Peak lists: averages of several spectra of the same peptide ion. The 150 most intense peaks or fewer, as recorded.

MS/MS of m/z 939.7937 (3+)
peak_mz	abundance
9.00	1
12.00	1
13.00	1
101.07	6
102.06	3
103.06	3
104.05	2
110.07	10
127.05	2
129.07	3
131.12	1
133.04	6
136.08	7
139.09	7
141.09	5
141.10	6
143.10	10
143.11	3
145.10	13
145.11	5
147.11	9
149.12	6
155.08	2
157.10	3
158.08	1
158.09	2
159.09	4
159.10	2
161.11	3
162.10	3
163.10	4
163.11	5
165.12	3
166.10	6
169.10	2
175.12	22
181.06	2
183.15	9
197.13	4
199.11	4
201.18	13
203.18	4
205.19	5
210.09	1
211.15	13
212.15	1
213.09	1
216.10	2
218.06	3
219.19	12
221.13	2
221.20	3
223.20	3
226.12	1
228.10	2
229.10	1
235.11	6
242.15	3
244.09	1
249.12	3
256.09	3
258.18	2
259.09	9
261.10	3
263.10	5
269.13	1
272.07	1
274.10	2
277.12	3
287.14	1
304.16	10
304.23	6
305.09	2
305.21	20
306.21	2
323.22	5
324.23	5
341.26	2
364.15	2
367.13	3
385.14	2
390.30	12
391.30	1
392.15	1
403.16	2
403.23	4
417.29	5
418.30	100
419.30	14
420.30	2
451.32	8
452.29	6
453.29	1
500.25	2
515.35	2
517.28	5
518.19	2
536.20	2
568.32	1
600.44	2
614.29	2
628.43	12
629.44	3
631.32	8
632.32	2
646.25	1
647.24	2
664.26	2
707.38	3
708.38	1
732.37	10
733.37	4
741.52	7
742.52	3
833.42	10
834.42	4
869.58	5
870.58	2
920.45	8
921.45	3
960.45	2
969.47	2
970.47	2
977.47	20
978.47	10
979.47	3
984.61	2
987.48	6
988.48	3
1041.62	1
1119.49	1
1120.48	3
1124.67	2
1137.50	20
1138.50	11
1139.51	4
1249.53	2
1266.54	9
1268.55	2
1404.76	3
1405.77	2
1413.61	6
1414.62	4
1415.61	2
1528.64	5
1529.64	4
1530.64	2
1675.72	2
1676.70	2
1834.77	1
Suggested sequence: (itraq8)-IPLLQN(deam)GTFDFEC(cam)GSTTNNVER
How sure: very high
Mods: an iTRAQ 8-plex tag on the N-terminus, deamidation on N6 and carbamidomethylation on C13
Calculated mass: 2816.3594 Da
Order taken from the database: none
Annotated peaks:
175.12 y1
304.16 y2
403.23 y3
517.28 y4
631.32 y5
732.37 y6
833.42 y7
920.45 y8
977.47 y9
1137.50 y10
1266.54 y11
1413.61 y12
1528.64 y13
1675.72 y14
418.30 b1
515.35 b2
628.43 b3
741.52 b4
869.58 b5
984.61 b6
1041.62 b7
1404.76 b10
158.09 y1-NH3
287.14 y2-NH3
500.25 y4-NH3
614.29 y5-NH3
960.45 y9-NH3
1119.49 y10-H2O
1120.48 y10-NH3
1249.53 y11-NH3
1124.67 b8-H2O
390.30 a1
600.44 a3
183.15 int. PL-CO
211.15 int. PL
216.10 int. TN
218.06 int. C(cam)G
221.13 int. TF-CO
229.10 int. NN
235.11 int. FD-CO
242.15 int. LQ
244.09 int. QN(deam)
249.12 int. TF
256.09 int. N(deam)GT-H2O
263.10 int. FD
274.10 int. N(deam)GT
277.12 int. FE
305.09 int. C(cam)GS
324.23 int. PLL
364.15 int. TFD
392.15 int. DFE
452.29 int. PLLQ
101.07 imm Q
102.06 imm E
133.04 imm C(cam)
305.21 intact tag
212.15 int. PL iso1
306.21 intact tag iso1
391.30 a1 iso1
419.30 b1 iso1
420.30 b1 iso2
453.29 int. PLLQ iso1
629.44 b3 iso1
632.32 y5 iso1
733.37 y6 iso1
742.52 b4 iso1
834.42 y7 iso1
870.58 b5 iso1
921.45 y8 iso1
978.47 y9 iso1
979.47 y9 iso2
1138.50 y10 iso1
1139.51 y10 iso2
1405.77 b10 iso1
1414.62 y12 iso1
1415.61 y12 iso2
1529.64 y13 iso1
1530.64 y13 iso2
1676.70 y14 iso1

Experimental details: Organism(s): Escherichia coli. Fragmentation = HCD.